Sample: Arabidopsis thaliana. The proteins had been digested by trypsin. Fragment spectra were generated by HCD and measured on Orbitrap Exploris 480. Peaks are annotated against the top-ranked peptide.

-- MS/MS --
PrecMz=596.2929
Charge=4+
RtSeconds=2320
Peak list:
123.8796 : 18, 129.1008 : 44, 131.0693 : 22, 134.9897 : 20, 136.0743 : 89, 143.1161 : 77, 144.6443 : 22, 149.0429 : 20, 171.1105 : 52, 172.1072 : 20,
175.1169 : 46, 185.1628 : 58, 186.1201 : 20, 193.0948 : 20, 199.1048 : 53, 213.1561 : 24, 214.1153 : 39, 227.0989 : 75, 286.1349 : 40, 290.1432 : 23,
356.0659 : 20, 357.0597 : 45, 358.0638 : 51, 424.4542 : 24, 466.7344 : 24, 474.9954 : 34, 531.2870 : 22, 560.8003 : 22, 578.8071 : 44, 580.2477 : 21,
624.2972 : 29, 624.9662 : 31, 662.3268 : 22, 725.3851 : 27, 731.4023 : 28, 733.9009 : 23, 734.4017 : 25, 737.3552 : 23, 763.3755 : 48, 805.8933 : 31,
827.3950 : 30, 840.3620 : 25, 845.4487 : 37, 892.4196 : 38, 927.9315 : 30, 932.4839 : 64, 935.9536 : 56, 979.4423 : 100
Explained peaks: 175.1169 is y1, 531.2870 is y4, 731.4023 is y6, 845.4487 is y7, 932.4839 is y8, 737.3552 is y13++, 805.8933 is y14++, 935.9536 is y16++, 624.2972 is y16+++, 171.1105 is b2, 286.1349 is b3, 143.1161 is a2, 136.0743 is imm. Y
Likeliest peptide: LGDPEPYHQAENVSNSLNNKR
Chance of being right: 0.90
Modifications: none | Error: +2.7 ppm | Bonds covered: 10 of 20 | Observed mass: 2381.142 Da | Residues the ladder does not order: L1-G2, P4-E5, P6-Y7, Q9-V13, S16-L17, N18-K20